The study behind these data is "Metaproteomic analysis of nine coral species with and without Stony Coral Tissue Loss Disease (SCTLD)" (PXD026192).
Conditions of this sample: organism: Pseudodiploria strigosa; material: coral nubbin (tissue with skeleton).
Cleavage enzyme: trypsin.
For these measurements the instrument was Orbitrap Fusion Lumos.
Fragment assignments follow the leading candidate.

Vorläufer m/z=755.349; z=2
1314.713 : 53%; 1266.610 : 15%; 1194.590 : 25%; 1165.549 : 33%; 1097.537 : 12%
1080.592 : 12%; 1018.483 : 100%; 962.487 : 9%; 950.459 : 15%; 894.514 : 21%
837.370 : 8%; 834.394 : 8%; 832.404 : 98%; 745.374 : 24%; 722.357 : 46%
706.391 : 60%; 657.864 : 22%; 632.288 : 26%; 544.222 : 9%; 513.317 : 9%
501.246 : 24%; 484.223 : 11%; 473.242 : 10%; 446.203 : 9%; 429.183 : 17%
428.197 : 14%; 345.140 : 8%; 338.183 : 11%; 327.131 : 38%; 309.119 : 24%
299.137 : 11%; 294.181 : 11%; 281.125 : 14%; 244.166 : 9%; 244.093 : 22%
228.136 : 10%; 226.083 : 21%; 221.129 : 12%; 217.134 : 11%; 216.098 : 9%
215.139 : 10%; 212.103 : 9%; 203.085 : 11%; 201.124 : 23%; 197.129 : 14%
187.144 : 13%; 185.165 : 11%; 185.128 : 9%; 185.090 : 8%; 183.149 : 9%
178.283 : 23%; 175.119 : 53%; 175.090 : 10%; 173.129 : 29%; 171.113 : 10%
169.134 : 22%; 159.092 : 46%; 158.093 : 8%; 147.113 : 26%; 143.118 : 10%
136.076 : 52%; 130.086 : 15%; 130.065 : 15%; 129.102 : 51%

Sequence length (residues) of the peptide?
Residue count: 11.

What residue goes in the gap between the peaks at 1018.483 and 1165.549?
Between the peaks lies a gap of 147.066, matching phenylalanine (F), for which the residue mass is 147.068.

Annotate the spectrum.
[(175.119, "y1"), (338.183, "y2"), (501.246, "y3"), (632.288, "y4"), (745.374, "y5"), (832.404, "y6"), (1018.483, "y7"), (1165.549, "y8"), (1266.610, "y9"), (244.093, "b2"), (345.140, "b3"), (158.093, "y1-NH3"), (484.223, "y3-NH3"), (226.083, "b2-H2O"), (327.131, "b3-H2O"), (216.098, "a2"), (173.129, "int. SL-CO"), (201.124, "int. SL"), (136.076, "imm(Y)"), (159.092, "imm(W)")]

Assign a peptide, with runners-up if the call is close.
ENTFWSLMYYR
Assignment confidence: 99%
Other contenders: n/a

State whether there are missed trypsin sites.
None present.

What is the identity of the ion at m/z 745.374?
What appears at m/z 745.374 is y5, namely the last 5 residues (LMYYR), charge 1+.